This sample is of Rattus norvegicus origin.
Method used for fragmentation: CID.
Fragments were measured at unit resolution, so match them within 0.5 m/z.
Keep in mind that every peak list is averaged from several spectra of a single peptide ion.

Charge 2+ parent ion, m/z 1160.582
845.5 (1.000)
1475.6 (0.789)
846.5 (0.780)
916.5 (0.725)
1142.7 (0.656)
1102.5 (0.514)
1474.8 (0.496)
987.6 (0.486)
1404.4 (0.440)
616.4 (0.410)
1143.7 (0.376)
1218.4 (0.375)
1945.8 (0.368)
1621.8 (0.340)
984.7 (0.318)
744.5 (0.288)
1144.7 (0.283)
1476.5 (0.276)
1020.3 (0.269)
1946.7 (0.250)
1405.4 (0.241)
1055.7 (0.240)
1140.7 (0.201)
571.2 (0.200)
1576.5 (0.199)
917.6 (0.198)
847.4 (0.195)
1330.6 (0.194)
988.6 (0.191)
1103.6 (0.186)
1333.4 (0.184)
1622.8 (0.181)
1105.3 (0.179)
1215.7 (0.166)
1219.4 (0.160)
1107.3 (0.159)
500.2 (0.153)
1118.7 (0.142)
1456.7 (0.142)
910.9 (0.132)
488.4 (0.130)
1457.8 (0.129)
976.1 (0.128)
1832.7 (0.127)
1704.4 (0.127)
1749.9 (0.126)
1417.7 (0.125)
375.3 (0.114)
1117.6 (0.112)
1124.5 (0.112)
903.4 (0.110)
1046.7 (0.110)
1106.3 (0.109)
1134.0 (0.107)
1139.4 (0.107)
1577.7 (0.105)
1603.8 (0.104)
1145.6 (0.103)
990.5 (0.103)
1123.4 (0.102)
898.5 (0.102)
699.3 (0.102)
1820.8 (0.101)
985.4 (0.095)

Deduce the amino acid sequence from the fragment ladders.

With m/z 1160.582 and charge 2+, the precursor has a neutral mass of 2319.149 Da.

y ions read from the C-terminal end; the starting point is water plus a proton (19.018):
y? 375.3: +356.3 = a gap, not read here
y? 488.4: +113.1 = L/I
y? 616.4: +128.0 = K/Q
y? 744.5: +128.1 = K/Q
y? 845.5: +101.0 = T
y? 916.5: +71.0 = A
y? 987.6: +71.1 = A
y? 1102.5: +114.9 = D
y? 1215.7: +113.2 = L/I
y? 1330.6: +114.9 = D
y? 1417.7: +87.1 = S
y? 1474.8: +57.1 = G
y? 1621.8: +147.0 = F
y? 1749.9: +128.1 = K/Q
y? 1820.8: +70.9 = A
Spacing between the final y ion and MH+: 499.4 = a gap, not read here

b-ion series, N-terminus onward, starting at 1.007 (a proton):
b? 500.2: +499.2 = a gap, not read here
b? 571.2: +71.0 = A
b? 699.3: +128.1 = K/Q
b? 903.4: +204.1 = tentatively C + T, or F + G, or G + M(+15.99), order unknown
b? 990.5: +87.1 = S
b? 1218.4: +227.9 = tentatively D + L/I, or E + V, or M + P, or N + N, order unknown
b? 1333.4: +115.0 = D
b? 1404.4: +71.0 = A
b? 1475.6: +71.2 = A
b? 1576.5: +100.9 = T
b? 1832.7: +256.2 = possibly K/Q + K/Q
b? 1945.8: +113.1 = L/I
(MH+ - H2O) less the final b ion: 356.3 = a gap, not read here

That gives {499.2}A(K/Q)FGSDLDAAT(K/Q)(K/Q)L{356.3}; these steps do not settle the rest. Each L may be isoleucine.

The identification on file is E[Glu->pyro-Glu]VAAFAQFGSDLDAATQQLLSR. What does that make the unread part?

E[Glu->pyro-Glu]VAAF weighs 499.243, for the gap of 499.2.
LSR weighs 356.217, for the gap of 356.3.
Its calculated mass is 2319.150 Da, and the precursor gives 2319.149.

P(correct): 0.99
What each peak is:
y7: 845.5
b15: 1475.6
y8: 916.5
y10: 1102.5
y14: 1474.8
y9: 987.6
b14: 1404.4
y5: 616.4
b12: 1218.4
b19: 1945.8
y15: 1621.8
y18 2+: 984.7
y6: 744.5
b15 iso1: 1476.5
y19 2+: 1020.3
b19 iso1: 1946.7
b14 iso1: 1405.4
y20 2+: 1055.7
b6: 571.2
b16: 1576.5
y8 iso1: 917.6
y12: 1330.6
y9 iso1: 988.6
y10 iso1: 1103.6
b13: 1333.4
y15 iso1: 1622.8
b11 or y21 2+: 1105.3
y11: 1215.7
b12 iso1: 1219.4
b5: 500.2
y14-H2O: 1456.7
y17 2+: 910.9
y4: 488.4
y14-H2O iso1: 1457.8
b18: 1832.7
y16: 1749.9
y13: 1417.7
y3: 375.3
b9: 903.4
y20-H2O 2+: 1046.7
b16 iso1: 1577.7
y15-H2O: 1603.8
b10: 990.5
y8-H2O: 898.5
b7: 699.3
y17: 1820.8